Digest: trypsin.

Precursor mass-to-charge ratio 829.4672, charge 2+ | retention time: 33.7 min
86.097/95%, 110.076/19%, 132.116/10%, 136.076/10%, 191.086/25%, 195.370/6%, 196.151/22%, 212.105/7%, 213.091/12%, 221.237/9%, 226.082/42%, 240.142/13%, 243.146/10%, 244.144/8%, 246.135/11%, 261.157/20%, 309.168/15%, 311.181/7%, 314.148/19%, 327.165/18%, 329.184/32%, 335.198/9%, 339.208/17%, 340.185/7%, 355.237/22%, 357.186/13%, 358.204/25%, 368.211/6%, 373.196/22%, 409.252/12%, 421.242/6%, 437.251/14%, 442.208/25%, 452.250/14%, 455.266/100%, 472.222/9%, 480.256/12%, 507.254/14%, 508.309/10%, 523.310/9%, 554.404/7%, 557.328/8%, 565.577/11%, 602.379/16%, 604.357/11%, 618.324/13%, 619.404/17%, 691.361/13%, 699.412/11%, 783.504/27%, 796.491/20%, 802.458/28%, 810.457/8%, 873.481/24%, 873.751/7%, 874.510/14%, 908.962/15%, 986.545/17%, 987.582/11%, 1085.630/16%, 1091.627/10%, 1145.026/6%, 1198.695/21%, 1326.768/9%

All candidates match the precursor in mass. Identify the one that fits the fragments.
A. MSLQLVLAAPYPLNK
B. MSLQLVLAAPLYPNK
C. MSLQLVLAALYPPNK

Option C: MSLQLVLAALYPPNK. Totals of matched b and y ions: 8 for A, 9 for B and 11 for C.

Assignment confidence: near certain
Assignments: 261.16 = y2+, 358.20 = y3+, 455.27 = y4+, 618.32 = y5+, 802.46 = y7+, 873.48 = y8+, 437.25 = y8++, 986.55 = y9+, 1085.63 = y10+, 1198.70 = y11+, 1326.77 = y12+, 243.15 = y2-H2O+, 314.15 = b3-H2O+, 442.21 = b4-H2O+, 191.09 = a2+, 212.11 = internal PN, 329.18 = internal SLQ, 355.24 = internal LQL, 472.22 = internal YPPN, 86.10 = immonium L/I, 136.08 = immonium Y